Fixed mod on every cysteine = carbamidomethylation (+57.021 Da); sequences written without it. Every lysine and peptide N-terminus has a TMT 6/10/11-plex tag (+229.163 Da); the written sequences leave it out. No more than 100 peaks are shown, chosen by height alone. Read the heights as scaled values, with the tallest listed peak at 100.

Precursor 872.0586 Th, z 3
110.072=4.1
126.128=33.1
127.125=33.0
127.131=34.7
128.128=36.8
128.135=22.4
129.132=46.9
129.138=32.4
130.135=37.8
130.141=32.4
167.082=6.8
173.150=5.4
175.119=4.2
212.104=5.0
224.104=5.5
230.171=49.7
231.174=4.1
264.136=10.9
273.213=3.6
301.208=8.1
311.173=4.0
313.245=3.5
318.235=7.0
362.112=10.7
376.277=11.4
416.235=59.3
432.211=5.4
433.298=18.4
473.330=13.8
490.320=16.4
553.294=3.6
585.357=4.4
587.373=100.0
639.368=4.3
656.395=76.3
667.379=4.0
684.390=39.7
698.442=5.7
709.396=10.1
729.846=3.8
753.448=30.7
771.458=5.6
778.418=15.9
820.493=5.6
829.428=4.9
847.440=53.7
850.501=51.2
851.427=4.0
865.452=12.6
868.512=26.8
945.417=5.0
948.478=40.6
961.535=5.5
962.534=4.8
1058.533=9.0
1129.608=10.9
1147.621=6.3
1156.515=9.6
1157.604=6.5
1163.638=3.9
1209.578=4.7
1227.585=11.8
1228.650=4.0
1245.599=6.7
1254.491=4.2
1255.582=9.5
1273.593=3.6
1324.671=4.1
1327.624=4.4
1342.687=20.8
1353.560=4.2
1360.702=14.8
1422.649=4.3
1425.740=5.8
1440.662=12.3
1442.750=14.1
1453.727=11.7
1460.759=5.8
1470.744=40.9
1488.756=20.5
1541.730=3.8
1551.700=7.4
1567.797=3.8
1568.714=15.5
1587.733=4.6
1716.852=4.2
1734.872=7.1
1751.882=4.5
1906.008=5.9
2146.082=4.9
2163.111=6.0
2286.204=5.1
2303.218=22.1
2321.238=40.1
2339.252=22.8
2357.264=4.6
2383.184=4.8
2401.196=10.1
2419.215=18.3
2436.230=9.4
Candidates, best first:
1. ADHRS[+79.9663]S[+79.9663]PNVANQPPS[+79.9663]PGGK (moderate, 65%)
Precursor neutral mass: 2613.154 Da
Identified fragments: 376.277 = y1; 433.298 = y2; 490.320 = y3; 587.373 = y4; 851.427 = y6; 948.478 = y7; 301.208 = b1; 416.235 = b2; 553.294 = b3; 709.396 = b4; 1254.491 = b8; 1353.560 = b9; 656.395 = y5-H3PO4; 753.448 = y6-H3PO4; 850.501 = y7-H3PO4; 1058.533 = y8-H2O; 1163.638 = y10-H3PO4; 1342.687 = y11-H2O; 778.418 = b5-H3PO4; 945.417 = b6-H3PO4; 1156.515 = b8-H3PO4; 1255.582 = b9-H3PO4; 1440.662 = b11-H3PO4; 1568.714 = b12-H3PO4; 273.213 = a1; 212.104 = PN internal; 311.173 = PNV internal; 362.112 = PPS[+79.9663] internal; 110.072 = imm(H); 230.171 = cleaved tag; 126.128 = reporter ion; 127.125 = reporter ion; 127.131 = reporter ion; 128.128 = reporter ion; 128.135 = reporter ion; 129.132 = reporter ion; 129.138 = reporter ion; 130.135 = reporter ion; 130.141 = reporter ion; 231.174 = cleaved tag M+1

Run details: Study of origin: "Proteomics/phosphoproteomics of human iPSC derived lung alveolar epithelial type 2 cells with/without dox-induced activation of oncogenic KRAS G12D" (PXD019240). Species of origin: Homo sapiens. Sample conditions: strain: iPSC line with NKX2-1 GFP and SFTPC tdTomato reporters; material: iPSC-derived alveolar epithelial type 2 cells; genotype: doxycycline-inducible KRAS G12D in AAVS1; extract: phosphopeptide enrichment; tmt mix: doxycycline vs vehicle. Proteins were subjected to digestion with trypsin. The instrument in this experiment was Q Exactive HF-X. Fragment m/z values are singly charged equivalents where a charge could be assigned, and as recorded otherwise.